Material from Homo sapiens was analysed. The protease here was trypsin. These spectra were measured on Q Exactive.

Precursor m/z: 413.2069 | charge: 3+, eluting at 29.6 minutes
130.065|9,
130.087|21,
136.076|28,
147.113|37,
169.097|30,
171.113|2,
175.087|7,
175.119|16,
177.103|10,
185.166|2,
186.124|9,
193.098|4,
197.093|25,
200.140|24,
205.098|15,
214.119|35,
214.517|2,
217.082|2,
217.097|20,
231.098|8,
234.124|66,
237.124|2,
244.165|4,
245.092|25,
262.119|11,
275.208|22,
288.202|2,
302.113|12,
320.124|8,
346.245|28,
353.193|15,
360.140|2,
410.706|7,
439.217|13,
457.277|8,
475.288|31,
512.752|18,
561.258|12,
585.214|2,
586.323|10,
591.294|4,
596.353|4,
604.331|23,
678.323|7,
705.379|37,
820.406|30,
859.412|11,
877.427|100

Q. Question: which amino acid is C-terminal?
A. Lysine [K].

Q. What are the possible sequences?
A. VNFGDTEEAKK
Reliability: very strong

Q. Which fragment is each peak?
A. y1+ +K 147.113 | y2+ +K 275.208 | y3+ +A 346.245 | y4+ +E 475.288 | y5+ +E 604.331 | y6+ +T 705.379 | y6++ 353.193 | y7+ +D 820.406 | y7++ 410.706 | y8+ +G 877.427 | y8++ 439.217 | y9++ +F 512.752 | b2+ +VN 214.119 | y1-NH3+ 130.087 | y4-H2O+ 457.277 | y5-H2O+ 586.323 | y8-H2O+ 859.412 | y10-NH3++ 561.258 | b2-NH3+ 197.093 | a2+ 186.124 | internal FG-CO 177.103 | internal AK 200.140 | internal FG 205.098 | internal DT 217.082 | internal TE 231.098 | internal NF-CO 234.124 | internal NF 262.119 | internal FGD 320.124 | internal TEE 360.140

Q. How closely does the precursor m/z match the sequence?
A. The theoretical value, m/z 413.2068, yields a relative error of +0.2 ppm.

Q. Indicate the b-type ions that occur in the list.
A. b2.

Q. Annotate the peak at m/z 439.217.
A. The peak at m/z 439.217 belongs to y8++, i.e. the last 8 residues (GDTEEAKK), charge 2+.